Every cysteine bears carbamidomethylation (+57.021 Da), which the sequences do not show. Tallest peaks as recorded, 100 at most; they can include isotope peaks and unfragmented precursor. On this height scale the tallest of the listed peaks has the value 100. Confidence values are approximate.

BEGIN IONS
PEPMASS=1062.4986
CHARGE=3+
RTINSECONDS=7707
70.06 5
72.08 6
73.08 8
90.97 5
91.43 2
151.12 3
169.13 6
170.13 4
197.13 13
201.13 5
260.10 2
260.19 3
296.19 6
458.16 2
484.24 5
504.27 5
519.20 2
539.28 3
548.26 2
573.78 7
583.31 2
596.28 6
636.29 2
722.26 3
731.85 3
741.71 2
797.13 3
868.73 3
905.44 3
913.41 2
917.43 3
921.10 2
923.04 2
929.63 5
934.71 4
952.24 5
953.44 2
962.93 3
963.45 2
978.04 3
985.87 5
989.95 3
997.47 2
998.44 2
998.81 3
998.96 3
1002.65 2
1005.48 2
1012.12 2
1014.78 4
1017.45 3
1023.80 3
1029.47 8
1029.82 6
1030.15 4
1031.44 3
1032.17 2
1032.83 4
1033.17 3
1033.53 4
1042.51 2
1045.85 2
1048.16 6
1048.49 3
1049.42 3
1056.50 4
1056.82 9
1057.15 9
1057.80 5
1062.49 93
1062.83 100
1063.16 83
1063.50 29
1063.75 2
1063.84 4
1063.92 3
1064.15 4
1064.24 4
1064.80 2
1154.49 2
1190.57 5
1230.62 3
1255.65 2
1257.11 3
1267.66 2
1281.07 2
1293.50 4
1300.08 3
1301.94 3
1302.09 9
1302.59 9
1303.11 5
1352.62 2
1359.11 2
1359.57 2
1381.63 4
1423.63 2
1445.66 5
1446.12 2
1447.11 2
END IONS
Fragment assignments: 1062.83 = parent+++ M+1, 1062.49 = parent+++, 1063.16 = parent+++ M+2, 1063.50 = parent+++ M+3, 197.13 = b2, 1302.59 = y22++ M+1, 1056.82 = parent-NH3+++, 1302.09 = y22++, 1057.15 = parent-NH3+++ M+1, 1029.47 = y27+++, 296.19 = b3, 72.08 = Imm-V, 1190.57 = y10, 70.06 = Imm-P, 1445.66 = y25++, 504.27 = y4, 484.24 = internal PVEGT, 1056.50 = parent-H2O+++, 519.20 = internal ATWC, 1352.62 = y23++, 583.31 = b6
What it could be:
1. VPVEGTPTVLDLFATWCAPCVAQMESLR plus a calcium ion in place of two protons (+37.947 Da), site not determined 0.40
Precursor neutral mass: 3184.474 Da

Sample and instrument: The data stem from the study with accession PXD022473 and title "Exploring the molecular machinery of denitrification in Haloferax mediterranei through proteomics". Organism of origin: Haloferax mediterranei ATCC 33500. The sample: strain: R-4 (ATCC 33500); material: membrane fraction (detergent micelles); genotype: wild type; treatment: anaerobic with 50 mM nitrate (denitrifying); time: 6 days anaerobic incubation; medium: 20% salt water with 0.5% yeast extract; extract: Triton X-100 solubilised membrane proteins; method: reversed-phase peptide LC, positive ESI QTOF, Auto MS/MS. Digestion was done with trypsin. Fragmentation used: CID.